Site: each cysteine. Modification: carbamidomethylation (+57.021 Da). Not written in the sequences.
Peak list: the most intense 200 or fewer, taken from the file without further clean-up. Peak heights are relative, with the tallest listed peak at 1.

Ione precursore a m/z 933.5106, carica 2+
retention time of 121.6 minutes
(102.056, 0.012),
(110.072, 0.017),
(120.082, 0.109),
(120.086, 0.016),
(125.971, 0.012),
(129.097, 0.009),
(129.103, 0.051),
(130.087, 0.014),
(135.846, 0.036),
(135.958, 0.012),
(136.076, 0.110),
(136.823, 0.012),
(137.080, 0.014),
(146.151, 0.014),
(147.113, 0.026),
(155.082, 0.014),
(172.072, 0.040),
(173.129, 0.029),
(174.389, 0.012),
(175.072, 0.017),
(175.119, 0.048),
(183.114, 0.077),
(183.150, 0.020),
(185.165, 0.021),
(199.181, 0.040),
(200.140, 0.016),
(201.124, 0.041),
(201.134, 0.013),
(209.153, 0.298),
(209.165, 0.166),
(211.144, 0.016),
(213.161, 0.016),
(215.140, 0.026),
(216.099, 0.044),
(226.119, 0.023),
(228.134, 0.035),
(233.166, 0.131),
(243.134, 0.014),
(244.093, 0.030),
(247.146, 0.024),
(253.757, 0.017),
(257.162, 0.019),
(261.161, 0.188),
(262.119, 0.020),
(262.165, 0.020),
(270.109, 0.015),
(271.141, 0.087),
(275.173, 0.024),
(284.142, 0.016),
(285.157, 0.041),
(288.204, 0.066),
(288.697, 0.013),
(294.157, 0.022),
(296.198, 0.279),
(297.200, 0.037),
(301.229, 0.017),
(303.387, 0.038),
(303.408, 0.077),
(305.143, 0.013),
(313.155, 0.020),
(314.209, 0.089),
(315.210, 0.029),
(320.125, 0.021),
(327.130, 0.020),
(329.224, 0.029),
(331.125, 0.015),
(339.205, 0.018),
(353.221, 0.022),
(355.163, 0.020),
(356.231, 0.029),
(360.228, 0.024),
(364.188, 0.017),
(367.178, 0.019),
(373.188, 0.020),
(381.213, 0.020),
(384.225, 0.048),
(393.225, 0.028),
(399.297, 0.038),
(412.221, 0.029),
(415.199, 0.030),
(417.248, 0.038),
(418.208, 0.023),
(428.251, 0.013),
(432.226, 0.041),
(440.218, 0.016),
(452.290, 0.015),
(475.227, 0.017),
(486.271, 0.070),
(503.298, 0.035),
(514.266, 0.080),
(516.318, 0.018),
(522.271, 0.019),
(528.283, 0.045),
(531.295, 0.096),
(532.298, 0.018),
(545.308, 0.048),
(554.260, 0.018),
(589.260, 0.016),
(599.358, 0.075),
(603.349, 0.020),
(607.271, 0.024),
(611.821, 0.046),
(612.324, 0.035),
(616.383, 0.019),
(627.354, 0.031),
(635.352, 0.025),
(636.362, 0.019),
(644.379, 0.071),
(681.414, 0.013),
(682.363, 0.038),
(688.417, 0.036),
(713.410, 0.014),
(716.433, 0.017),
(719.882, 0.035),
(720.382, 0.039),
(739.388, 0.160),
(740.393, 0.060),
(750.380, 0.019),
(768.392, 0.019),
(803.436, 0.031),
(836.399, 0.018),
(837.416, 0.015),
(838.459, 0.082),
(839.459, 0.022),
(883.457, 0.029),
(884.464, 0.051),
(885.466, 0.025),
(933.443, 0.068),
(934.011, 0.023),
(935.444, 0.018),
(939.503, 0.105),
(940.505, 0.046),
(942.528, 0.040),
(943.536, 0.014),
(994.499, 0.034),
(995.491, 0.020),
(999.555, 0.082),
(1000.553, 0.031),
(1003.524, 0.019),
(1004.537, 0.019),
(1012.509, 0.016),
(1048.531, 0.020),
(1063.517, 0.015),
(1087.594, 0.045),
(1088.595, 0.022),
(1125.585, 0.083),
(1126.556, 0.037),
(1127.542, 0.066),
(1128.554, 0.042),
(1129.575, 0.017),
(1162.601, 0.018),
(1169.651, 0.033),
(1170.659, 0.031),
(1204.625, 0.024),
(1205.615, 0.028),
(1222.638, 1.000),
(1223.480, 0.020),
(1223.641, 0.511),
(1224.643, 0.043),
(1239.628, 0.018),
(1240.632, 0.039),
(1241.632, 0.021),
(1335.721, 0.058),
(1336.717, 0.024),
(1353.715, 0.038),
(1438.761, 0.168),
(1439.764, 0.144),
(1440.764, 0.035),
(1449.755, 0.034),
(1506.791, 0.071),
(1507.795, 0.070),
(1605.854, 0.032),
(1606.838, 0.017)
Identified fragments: 175.12 [y1 +R], 288.20 [y2 +L], 545.31 [y4 +QE], 682.36 [y5 +H], 739.39 [y6 +G], 838.46 [y7 +V], 939.50 [y8 +T], 1125.59 [y9 +W], 1222.64 [y10 +P], 611.82 [y10++], 1335.72 [y11 +L], 1506.79 [y13 +GN], 1605.85 [y14 +V], 803.44 [y14++], 261.16 [b2 +IF], 360.23 [b3 +V], 417.25 [b4 +G], 531.30 [b5 +N], 644.38 [b6 +L], 528.28 [y4-NH3], 1204.63 [y10-H2O], 1205.62 [y10-NH3], 514.27 [b5-NH3], 627.35 [b6-NH3], 233.17 [a2], 503.30 [a5], 616.38 [a6], 172.07 [int. GN], 183.15 [int. LP-CO], 200.14 [int. NL-CO], 211.14 [int. LP], 215.14 [int. EL-CO], 228.13 [int. NL], 243.13 [int. EL], 247.15 [int. FV], 271.14 [int. VGN], 284.14 [int. PW], 285.16 [int. GNL], 294.16 [int. VGH], 384.23 [int. VGNL], 418.21 [int. FVGN], 102.06 [immonium E], 110.07 [immonium H], 120.08 [immonium F], 262.17 [b2 13C], 532.30 [b5 13C], 612.32 [y10++ 13C], 740.39 [y6 13C], 839.46 [y7 13C], 940.51 [y8 13C], 1223.64 [y10 13C], 1224.64 [y10 13C2], 1336.72 [y11 13C], 1507.80 [y13 13C]
Top hit: IFVGNLPWTVGHQELR
Certainty: 0.99
Modifications: none; Theoretical neutral mass: 1864.9948 Da; Intensity explained: 49%; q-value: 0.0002; Neutral mass: 1865.007 Da
Apparently also in the isolation window: VTLIPGDGIGPEISAAVQK, charge 2, m/z 933.03; its peaks: 147.11 [y1], 201.12 [b2], 275.17 [y2], 314.21 [b3], 516.32 [y5], 603.35 [y6], 716.43 [y7], 942.53 [y9], 999.56 [y10], 1169.65 [y12], 1438.76 [y15]

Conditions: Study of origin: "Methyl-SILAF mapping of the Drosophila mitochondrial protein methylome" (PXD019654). The material is from Drosophila melanogaster. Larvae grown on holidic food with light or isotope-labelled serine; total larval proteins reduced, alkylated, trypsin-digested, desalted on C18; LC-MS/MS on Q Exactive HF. Proteolysis was carried out with trypsin. The fragments were produced by HCD.